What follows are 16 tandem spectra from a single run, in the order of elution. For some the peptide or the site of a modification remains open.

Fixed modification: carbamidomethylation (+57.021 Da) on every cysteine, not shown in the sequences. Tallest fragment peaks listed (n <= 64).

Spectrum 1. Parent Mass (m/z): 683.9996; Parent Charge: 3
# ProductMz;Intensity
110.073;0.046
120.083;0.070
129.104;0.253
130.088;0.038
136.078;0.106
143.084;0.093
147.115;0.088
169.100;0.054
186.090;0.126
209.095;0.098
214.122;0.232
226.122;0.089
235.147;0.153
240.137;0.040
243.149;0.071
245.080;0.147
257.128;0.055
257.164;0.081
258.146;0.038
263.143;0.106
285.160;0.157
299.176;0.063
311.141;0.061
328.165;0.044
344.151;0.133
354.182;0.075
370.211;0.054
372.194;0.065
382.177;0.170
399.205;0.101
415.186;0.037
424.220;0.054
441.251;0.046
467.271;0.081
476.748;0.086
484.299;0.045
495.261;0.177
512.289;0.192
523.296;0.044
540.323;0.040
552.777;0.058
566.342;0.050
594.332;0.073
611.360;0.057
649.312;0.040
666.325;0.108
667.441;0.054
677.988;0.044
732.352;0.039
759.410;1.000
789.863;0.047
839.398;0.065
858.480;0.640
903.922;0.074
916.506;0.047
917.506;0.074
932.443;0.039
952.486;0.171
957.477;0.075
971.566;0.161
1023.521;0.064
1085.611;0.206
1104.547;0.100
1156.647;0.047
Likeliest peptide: NKEVDANFAQHEPYMQK with an M+1 precursor, probable, 90%
Backbone bonds with an ion: 6 of 16; Source protein: Putative D-methionine-binding lipoprotein MetQ (BTBSAS_10049, A0A1D2LW49)
Annotation:
mz,ion
110.073,imm. H
120.083,imm. F
129.104,y1-18
130.088,y1-17
136.078,imm. Y
147.115,y1
226.122,b2-17
243.149,b2
257.164,y2-18
258.146,y2-17
354.182,b3-18
372.194,b3
649.312,y5-17
677.988,p-17^3+
732.352,y12^2+
789.863,y13^2+
839.398,y14^2+
903.922,y15^2+
932.443,y7

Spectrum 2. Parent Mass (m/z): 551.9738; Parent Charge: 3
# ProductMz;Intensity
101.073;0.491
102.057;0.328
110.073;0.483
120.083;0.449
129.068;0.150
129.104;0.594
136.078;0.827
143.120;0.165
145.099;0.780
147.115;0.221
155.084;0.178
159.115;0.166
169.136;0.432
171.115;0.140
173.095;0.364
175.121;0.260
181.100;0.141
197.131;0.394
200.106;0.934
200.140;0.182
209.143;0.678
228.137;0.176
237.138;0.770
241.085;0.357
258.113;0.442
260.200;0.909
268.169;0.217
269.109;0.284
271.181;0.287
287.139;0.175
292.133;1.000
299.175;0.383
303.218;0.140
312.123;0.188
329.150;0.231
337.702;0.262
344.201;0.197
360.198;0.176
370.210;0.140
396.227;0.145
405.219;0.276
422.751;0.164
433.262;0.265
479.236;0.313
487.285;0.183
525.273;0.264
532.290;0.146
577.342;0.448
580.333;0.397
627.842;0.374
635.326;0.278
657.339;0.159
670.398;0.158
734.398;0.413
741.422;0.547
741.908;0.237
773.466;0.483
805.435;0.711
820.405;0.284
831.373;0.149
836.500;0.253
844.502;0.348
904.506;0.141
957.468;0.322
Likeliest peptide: TANIALIHYAD[-18.0106]GEKR, unlikely, 25%; or TANIALIHYADGE[-18.0106]KR, unlikely, 10%
Annotation for the first candidate:
mz,ion
102.057,imm. E
110.073,imm. H
136.078,imm. Y
145.099,a2
155.084,b2-18
173.095,b2
175.121,y1
287.139,b3
299.175,internal ANI
303.218,y2
370.210,internal ANIA
479.236,y8^2+
627.842,y11^2+
657.339,y6
820.405,y7
957.468,y8

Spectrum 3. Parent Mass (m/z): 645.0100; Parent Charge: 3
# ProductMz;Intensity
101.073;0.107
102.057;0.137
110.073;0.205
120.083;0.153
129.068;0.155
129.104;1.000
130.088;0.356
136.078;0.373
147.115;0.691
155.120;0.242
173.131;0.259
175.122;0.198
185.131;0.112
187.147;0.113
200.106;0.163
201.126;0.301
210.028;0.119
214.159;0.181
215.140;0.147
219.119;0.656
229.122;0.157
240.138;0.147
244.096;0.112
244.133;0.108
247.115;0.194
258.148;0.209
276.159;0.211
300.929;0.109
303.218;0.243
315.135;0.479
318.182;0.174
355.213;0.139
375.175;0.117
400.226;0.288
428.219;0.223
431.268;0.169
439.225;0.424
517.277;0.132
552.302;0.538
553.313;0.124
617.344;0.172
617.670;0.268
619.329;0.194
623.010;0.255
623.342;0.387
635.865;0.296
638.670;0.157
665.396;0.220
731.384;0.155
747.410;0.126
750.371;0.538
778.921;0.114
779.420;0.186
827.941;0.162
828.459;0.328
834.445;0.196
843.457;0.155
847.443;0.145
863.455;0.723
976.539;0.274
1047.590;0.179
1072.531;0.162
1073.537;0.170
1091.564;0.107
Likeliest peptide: M[+15.9949]VQKLDKDEYLIYEK with an M+2 precursor, confident, 99%
Backbone bonds with an ion: 10 of 14; Source protein: Manganese transport regulator (mntR, A0A1D2LA14)
Annotation:
mz,ion
101.073,imm. Q
102.057,imm. E
129.104,y1-18
130.088,y1-17
136.078,imm. Y
147.115,y1
219.119,a2
247.115,b2
258.148,y2-18
276.159,y2
375.175,b3
439.225,y3
552.302,y4
553.313,internal YLIY
623.010,p-64^3+
623.342,p-64^3+ iso1
638.670,p-17^3+
665.396,y5
731.384,b6
778.921,y12^2+
779.420,y12^2+ iso1
828.459,y6
834.445,y13-17^2+
1072.531,y8
1073.537,y8 iso1

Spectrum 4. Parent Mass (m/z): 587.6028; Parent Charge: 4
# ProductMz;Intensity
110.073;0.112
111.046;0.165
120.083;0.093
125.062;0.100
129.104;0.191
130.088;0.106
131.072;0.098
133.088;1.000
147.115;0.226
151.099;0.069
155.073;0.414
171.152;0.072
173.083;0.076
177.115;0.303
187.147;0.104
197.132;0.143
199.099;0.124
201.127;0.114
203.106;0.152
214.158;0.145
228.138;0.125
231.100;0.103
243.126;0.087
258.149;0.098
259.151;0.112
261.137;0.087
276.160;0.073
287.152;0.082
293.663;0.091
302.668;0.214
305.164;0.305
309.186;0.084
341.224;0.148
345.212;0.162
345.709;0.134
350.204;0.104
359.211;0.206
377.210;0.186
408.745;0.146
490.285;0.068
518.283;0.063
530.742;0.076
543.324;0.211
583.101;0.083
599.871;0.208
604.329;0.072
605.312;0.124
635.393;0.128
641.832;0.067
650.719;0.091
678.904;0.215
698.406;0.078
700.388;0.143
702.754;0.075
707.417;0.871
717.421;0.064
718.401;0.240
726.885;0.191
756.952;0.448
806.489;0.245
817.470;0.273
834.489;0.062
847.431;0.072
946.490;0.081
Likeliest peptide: QLGVHSIVVGSAITRPQLITEK with an M+1 precursor, probable, 90%
Backbone bonds with an ion: 10 of 21; Source protein: Putative N-acetylmannosamine-6-phosphate 2-epimerase (nanE, A0A1D2KAI5)
Annotation:
mz,ion
110.073,imm. H
129.104,y1-18
130.088,y1-17
147.115,y1
201.127,internal SI
203.106,internal TE-28
214.158,a2
231.100,internal TE
258.149,y2-18
259.151,b5-18^2+
276.160,y2
302.668,b6-18^2+
359.211,b7-18^2+
377.210,y3
408.745,b8-18^2+
518.283,b5-17
543.324,y9^2+
583.101,p-17^4+
599.871,y10^2+
604.329,b6-18
605.312,b6-17
635.393,y11^2+
678.904,y12^2+
698.406,y13-18^2+
707.417,y13^2+
717.421,b7-18
718.401,b7-17
756.952,y14^2+
806.489,y15^2+
817.470,b8-17
834.489,b8

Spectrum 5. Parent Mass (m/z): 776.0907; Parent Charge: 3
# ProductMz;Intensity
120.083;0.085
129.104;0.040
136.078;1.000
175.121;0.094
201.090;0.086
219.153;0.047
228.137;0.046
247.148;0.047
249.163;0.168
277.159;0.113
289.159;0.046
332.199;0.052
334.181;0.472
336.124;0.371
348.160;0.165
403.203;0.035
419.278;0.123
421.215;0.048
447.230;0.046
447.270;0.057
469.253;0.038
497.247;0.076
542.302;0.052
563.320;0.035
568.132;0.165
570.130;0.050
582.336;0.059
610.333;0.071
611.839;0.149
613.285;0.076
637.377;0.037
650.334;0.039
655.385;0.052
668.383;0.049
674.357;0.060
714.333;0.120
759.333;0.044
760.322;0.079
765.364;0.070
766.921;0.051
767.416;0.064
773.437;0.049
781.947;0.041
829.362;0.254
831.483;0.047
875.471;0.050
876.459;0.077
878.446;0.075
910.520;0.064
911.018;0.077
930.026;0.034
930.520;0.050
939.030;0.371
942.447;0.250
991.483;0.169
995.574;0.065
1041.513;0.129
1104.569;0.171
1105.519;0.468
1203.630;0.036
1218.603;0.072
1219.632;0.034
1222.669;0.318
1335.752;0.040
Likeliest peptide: GDYLGGTVQVIPHITNEIKDR with an M+1 precursor, probable, 90%
Backbone bonds with an ion: 9 of 20; Source protein: CTP synthase (pyrG, A0A1D2JY35)
Annotation:
mz,ion
136.078,imm. Y
175.121,y1
228.137,internal LGG
334.181,internal YLG
336.124,b3
611.839,y10^2+
668.383,y11^2+
767.416,b15-18^2+
773.437,y13-17^2+
781.947,y13^2+
831.483,y14^2+
875.471,y7
910.520,y16^2+
911.018,y16^2+ iso1
930.026,y17-18^2+
930.520,y17-17^2+
939.030,y17^2+
995.574,y18^2+
1222.669,y10
1335.752,y11

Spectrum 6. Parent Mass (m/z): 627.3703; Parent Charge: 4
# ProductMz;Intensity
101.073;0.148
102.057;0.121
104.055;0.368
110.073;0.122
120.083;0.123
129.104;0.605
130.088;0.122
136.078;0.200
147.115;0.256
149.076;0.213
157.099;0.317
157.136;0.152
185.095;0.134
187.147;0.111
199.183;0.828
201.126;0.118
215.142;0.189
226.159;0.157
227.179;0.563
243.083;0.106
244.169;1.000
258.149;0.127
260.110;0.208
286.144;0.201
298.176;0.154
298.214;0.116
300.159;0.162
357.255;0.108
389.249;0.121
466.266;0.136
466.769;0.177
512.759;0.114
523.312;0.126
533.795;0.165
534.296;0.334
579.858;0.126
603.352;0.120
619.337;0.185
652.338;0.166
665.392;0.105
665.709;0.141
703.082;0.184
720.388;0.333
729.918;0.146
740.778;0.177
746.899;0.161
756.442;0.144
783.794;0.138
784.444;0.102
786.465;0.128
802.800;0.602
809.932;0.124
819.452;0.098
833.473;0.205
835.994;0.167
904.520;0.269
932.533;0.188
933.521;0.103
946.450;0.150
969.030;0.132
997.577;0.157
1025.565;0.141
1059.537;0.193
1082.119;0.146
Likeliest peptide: VGELLSVHVIPRPHTDVDAILPK with an M+1 precursor, confident, 99%
Backbone bonds with an ion: 12 of 22; Source protein: BMC domain-containing protein (eutM, A0A1D2LKC2)
Annotation:
mz,ion
102.057,imm. E
110.073,imm. H
129.104,a2
130.088,y1-17
147.115,y1
157.099,b2
226.159,y2-18
244.169,y2
258.149,a3
286.144,b3
298.214,internal AIL
300.159,internal GEL
357.255,y3
603.352,y16^3+
665.392,y18^3+
703.082,y19^3+
729.918,y13^2+
740.778,y20^3+
783.794,y21^3+
786.465,y14^2+
802.800,y22^3+
835.994,y15^2+
904.520,y16^2+
997.577,y18^2+

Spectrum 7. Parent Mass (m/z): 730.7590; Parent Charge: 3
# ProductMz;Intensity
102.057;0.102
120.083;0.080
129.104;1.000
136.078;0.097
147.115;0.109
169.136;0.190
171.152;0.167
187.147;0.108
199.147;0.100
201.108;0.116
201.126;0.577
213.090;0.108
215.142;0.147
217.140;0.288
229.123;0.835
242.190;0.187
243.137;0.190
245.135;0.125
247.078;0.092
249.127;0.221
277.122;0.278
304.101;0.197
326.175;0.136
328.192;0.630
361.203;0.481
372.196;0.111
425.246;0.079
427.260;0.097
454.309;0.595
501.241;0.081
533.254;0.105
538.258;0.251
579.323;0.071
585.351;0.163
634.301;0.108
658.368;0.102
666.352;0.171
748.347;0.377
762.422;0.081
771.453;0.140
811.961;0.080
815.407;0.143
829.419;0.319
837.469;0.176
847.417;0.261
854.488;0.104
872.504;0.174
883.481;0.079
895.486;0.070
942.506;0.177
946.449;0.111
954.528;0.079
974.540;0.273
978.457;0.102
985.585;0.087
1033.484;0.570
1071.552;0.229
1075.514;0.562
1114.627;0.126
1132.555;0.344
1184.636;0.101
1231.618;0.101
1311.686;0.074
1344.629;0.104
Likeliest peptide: LKPDIVLVDELAHTNVIGSR with an M+1 precursor, likely, 65%
Annotation:
mz,ion
102.057,imm. E
242.190,b2
762.422,y14^2+
811.961,y15^2+
883.481,y8
954.528,y9
974.540,y18^2+
1311.686,y12

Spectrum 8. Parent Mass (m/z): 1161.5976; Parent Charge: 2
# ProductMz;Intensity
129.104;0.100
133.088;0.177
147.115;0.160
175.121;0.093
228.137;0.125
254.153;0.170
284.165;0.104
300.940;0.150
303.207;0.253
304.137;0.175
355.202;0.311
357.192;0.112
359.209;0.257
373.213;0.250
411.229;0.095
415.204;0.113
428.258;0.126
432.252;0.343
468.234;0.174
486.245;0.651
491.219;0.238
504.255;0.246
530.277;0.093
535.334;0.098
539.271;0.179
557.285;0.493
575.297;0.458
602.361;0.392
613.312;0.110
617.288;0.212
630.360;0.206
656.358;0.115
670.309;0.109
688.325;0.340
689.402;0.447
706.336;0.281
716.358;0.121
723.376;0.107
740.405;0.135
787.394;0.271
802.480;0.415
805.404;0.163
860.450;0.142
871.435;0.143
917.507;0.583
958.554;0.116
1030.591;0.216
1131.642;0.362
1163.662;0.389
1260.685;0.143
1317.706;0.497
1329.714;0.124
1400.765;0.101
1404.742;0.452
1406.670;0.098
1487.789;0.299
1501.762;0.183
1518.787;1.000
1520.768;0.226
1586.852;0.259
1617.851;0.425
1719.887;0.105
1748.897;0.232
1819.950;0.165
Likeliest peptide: FCRTGRPELCENLSAVGVTR, likely, 80%
Annotation:
mz,ion
175.121,y1
432.252,y4
602.361,y6
689.402,y7
802.480,y8

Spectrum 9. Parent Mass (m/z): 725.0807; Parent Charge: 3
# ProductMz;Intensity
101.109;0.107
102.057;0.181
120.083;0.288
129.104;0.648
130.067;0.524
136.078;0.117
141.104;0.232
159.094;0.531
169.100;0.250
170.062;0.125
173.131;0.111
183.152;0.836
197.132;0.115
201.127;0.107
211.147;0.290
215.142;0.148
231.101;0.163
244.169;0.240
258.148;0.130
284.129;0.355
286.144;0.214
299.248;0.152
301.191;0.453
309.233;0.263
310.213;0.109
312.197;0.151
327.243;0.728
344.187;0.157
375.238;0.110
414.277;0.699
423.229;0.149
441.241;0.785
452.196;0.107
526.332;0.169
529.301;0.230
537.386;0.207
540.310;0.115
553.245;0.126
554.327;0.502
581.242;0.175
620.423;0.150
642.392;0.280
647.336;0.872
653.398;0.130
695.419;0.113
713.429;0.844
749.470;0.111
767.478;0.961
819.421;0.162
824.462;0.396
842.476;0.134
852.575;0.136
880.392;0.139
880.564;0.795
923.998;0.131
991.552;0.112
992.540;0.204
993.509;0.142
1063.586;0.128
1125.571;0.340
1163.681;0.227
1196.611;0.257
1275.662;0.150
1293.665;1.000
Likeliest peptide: KVVPITEIPADWE[-18.0106]ALDIGPK, likely, 75%; or KVVPITEIPAD[-18.0106]WEALDIGPK, unlikely, 10%
Source protein: Phosphoglycerate kinase (pgk, A0A1D2KJJ8)
Annotation for the first candidate:
mz,ion
101.109,a1
102.057,imm. E
129.104,y1-18
141.104,internal PA-28
159.094,imm. W
169.100,internal PA
197.132,internal VP
211.147,b2-17
215.142,internal IT
231.101,internal TE
244.169,y2
284.129,internal PAD
286.144,internal DIG
299.248,a3
301.191,y3
309.233,b3-18
310.213,b3-17
312.197,internal PIT
327.243,b3
344.187,internal ITE
375.238,b7-18^2+
414.277,y4
441.241,internal PITE
529.301,y5
537.386,b5
554.327,internal PITEI
581.242,internal PADWE[-18.0106]
620.423,b6-18
642.392,y6
647.336,y12^2+
695.419,y7-18
713.429,y7
749.470,b7-18
767.478,b7
824.462,y8
880.564,b8
923.998,y17^2+
992.540,y9-18
993.509,y9-17
1125.571,y10
1163.681,b11
1196.611,y11
1275.662,y12-18
1293.665,y12

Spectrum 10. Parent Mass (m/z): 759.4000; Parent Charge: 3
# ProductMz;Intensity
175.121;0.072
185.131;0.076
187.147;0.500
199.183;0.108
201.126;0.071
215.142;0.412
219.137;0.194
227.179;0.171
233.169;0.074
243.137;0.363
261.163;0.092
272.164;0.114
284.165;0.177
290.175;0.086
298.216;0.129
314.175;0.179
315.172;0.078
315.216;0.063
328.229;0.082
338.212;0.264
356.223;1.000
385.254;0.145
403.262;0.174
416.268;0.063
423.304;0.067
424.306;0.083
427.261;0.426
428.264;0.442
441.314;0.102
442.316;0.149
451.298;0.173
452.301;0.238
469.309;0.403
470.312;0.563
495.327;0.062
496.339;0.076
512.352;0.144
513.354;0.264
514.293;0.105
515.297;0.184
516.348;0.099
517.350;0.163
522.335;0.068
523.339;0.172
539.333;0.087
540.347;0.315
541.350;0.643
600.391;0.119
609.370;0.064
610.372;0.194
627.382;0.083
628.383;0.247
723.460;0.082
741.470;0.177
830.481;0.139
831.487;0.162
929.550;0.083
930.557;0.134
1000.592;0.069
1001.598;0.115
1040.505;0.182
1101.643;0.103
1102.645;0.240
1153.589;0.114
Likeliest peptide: TILFVDGYNVIGNWEHLER with an M+1 precursor, possible, 55%
Annotation:
mz,ion
175.121,y1
187.147,a2
215.142,b2
328.229,b3
1040.505,y8
1153.589,y9

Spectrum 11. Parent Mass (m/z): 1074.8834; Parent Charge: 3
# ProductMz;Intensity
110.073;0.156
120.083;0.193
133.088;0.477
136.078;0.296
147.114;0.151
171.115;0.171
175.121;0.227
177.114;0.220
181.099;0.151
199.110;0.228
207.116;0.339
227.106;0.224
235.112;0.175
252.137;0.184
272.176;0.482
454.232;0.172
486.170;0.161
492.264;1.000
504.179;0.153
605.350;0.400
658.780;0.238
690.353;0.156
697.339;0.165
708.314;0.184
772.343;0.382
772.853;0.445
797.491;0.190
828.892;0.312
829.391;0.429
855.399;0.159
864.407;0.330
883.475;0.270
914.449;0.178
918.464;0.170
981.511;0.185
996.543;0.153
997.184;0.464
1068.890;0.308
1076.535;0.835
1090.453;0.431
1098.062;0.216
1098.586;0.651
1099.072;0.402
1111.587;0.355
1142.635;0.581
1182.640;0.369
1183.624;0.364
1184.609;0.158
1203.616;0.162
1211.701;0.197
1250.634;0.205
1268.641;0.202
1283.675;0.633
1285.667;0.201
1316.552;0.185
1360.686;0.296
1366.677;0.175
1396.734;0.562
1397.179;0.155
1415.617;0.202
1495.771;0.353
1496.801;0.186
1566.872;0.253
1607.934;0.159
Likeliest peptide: AYATHEGDTGSPEVQIAVLTADINSLN[+0.9840]GHLK, possible, 60%; or AYATHEGDTGSPEVQIAVLTADIN[+0.9840]SLNGHLK, unlikely, 10%
Annotation for the first candidate:
mz,ion
110.073,imm. H
136.078,imm. Y
147.114,y1
207.116,a2
235.112,b2
454.232,internal PEVQ
658.780,b13^2+
708.314,b14^2+
772.343,b15^2+
828.892,b16^2+
829.391,b16^2+ iso1
855.399,b17-18^2+
864.407,b17^2+
883.475,y8
996.543,y9
1068.890,p-18^3+
1090.453,b11
1111.587,y10
1182.640,y11
1283.675,y12
1316.552,b13
1415.617,b14
1566.872,y15

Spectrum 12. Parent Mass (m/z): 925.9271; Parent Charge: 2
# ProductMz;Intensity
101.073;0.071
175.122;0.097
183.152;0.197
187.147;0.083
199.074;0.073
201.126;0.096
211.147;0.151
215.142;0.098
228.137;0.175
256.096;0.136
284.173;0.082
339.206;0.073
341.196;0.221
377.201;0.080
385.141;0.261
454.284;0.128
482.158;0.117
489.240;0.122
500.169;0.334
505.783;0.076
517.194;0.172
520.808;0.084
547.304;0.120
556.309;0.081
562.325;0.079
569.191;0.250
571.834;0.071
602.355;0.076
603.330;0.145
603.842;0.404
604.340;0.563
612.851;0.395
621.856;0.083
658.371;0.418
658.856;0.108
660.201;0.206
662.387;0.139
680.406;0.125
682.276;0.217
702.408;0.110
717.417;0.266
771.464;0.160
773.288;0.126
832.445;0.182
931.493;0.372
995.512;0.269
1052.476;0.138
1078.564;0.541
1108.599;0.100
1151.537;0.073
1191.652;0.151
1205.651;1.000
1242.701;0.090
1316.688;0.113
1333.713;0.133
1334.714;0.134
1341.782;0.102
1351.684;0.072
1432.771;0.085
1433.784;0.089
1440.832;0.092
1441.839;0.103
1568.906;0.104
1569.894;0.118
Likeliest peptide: TN[-17.0265]GEDCLFCLGFLGHK, likely, 75%
Annotation:
mz,ion
199.074,b2
256.096,b3
284.173,y2
341.196,y3
385.141,b4
454.284,y4
482.158,b5-18
500.169,b5
658.371,y6
660.201,b6
771.464,y7
773.288,b7
931.493,y8
1078.564,y9
1191.652,y10
1351.684,y11

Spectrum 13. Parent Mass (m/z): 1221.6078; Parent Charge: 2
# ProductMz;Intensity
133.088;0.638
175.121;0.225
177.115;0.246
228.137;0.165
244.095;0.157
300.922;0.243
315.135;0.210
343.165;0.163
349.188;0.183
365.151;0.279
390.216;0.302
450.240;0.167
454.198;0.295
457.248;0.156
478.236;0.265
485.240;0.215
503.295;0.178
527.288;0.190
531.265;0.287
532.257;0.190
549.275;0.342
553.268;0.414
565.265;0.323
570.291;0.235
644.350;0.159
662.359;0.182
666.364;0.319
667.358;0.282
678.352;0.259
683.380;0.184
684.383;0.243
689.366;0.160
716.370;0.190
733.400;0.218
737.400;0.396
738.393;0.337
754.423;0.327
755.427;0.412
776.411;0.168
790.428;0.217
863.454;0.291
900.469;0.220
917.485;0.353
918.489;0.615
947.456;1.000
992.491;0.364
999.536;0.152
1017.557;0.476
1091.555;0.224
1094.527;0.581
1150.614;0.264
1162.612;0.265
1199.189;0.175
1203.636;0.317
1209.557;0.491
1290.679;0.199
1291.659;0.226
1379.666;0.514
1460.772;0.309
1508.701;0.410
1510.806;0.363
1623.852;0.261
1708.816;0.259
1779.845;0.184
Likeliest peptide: SYNLALASLEGLDFPGDISESSR with an M+1 precursor, confident, 99%
Backbone bonds with an ion: 14 of 22; Source protein: o-succinylbenzoate synthase (menC, A0A291BYF5)
Annotation:
mz,ion
175.121,y1
349.188,y3
365.151,b3
450.240,a4
478.236,b4
531.265,b5-18
549.275,b5
565.265,y5
644.350,b6-18
662.359,b6
678.352,y6
716.370,b7-17
733.400,b7
947.456,y9
1094.527,y10
1209.557,y11
1379.666,y13
1508.701,y14
1708.816,y16

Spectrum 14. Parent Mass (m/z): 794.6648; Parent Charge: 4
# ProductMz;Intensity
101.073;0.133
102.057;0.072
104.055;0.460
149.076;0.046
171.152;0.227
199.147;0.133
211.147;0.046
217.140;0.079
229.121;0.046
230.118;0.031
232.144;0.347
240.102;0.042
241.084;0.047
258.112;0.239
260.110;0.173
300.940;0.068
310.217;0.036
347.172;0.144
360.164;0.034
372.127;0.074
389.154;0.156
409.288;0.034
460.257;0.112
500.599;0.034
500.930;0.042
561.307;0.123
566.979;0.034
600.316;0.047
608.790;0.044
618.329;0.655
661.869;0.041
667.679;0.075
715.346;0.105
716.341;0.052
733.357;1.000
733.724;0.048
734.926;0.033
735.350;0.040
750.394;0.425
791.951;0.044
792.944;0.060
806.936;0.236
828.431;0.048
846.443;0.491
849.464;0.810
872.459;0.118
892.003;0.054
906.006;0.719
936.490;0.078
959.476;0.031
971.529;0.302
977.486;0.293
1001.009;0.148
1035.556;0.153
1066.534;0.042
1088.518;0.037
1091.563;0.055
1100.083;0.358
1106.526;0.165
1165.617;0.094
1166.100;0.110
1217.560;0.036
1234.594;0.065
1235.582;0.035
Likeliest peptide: VVPIVHNRPIEDVNDIMQEMIDGTIN[+0.9840]GR, confident, 99%
Backbone bonds with an ion: 16 of 27
Annotation:
mz,ion
101.073,imm. Q
102.057,imm. E
104.055,imm. M
171.152,a2
199.147,b2
211.147,internal PI
229.121,internal DI
230.118,internal QE-28
232.144,y2
240.102,internal QE-18
258.112,internal QE
260.110,internal MQ
310.217,internal VPI
347.172,y3
360.164,internal DIM
389.154,internal MQE
409.288,b4
460.257,y4
561.307,y5
600.316,y6-18
608.790,y11-18^2+
618.329,y6
715.346,y7-18
733.357,y7
733.724,b19^3+
734.926,b13^2+
791.951,b14^2+
828.431,y8-18
846.443,y8
849.464,b15^2+
906.006,b16^2+
959.476,y9-18
971.529,b17^2+
977.486,y9
1035.556,b18^2+
1088.518,y10-18
1091.563,b19-17^2+
1100.083,b19^2+
1106.526,y10
1217.560,y11-17
1234.594,y11

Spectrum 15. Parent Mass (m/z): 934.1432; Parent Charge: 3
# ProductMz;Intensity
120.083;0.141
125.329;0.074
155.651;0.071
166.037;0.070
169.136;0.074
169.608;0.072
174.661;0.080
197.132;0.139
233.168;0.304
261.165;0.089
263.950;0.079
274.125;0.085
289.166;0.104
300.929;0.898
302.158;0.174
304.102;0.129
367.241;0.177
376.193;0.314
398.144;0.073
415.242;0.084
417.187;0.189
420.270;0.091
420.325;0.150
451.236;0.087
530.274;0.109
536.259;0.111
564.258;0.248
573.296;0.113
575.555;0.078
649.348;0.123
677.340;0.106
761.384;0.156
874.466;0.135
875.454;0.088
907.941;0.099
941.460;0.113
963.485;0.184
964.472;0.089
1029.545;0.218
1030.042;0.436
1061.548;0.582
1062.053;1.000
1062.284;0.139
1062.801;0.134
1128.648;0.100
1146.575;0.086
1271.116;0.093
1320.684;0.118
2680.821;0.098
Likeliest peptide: IFDMGIPVLGICYGM[+15.9949]QLLSTHFGGR with an M+2 precursor, probable, 90%
Backbone bonds with an ion: 9 of 24; Source protein: GMP synthase [glutamine-hydrolyzing] (guaA, A0A1D2LS55)
Annotation:
mz,ion
120.083,imm. F
233.168,a2
261.165,b2
289.166,y3
302.158,internal MGI
304.102,internal DMG
367.241,internal GIPV
376.193,b3
417.187,internal DMGI
536.259,a5
564.258,b5
573.296,y5
649.348,a6
677.340,b6
761.384,y7
874.466,y8
963.485,y17^2+
1029.545,y19-64^2+
1030.042,y19-64^2+ iso1
1061.548,y19^2+
1062.053,y19^2+ iso1

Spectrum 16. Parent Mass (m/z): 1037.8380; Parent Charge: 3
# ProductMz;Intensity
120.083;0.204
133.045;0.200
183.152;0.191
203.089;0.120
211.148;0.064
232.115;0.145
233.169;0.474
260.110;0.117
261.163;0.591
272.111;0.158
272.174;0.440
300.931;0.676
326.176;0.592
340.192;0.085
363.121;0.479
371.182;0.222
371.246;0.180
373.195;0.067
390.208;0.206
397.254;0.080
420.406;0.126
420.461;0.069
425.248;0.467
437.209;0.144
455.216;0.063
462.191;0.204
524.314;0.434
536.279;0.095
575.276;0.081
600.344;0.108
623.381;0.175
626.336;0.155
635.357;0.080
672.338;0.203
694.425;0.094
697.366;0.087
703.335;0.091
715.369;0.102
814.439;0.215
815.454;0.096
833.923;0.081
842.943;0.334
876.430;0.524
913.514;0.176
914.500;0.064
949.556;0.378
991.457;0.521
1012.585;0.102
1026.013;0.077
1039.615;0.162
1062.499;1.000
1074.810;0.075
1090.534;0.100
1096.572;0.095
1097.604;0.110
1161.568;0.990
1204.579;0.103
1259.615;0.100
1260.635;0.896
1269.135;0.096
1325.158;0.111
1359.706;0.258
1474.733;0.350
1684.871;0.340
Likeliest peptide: MACVLQEVETN[+0.9840]FESDLFM[+15.9949]PIINHVEK with an M+1 precursor, probable, 90%
Backbone bonds with an ion: 9 of 25; Source protein: Alanine--tRNA ligase (alaS, A0A1D2KAI1)
Annotation:
mz,ion
120.083,imm. F
133.045,imm. C(cam)
203.089,b2
363.121,b3
462.191,b4
575.276,b5
626.336,y5
703.335,b6
949.556,y8
1026.013,y17^2+
1090.534,y18^2+
1204.579,y20^2+
1259.615,y21-18^2+
1325.158,y22^2+

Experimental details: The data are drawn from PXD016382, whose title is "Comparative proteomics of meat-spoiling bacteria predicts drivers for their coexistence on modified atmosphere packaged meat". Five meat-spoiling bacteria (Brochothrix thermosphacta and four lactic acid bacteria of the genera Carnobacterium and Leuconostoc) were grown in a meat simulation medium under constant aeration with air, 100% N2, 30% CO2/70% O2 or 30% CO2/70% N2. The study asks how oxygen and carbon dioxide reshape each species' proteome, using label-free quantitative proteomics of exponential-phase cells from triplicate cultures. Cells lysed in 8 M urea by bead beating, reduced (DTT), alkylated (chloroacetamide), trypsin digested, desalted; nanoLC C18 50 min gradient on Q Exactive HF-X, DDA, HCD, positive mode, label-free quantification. Conditions of this sample: material: bacterial cells; medium: meat simulation medium; time: exponential growth phase. Digestion of the proteins employed trypsin. The mass spectrometer used was Q Exactive HF-X, with HCD as the fragmentation method.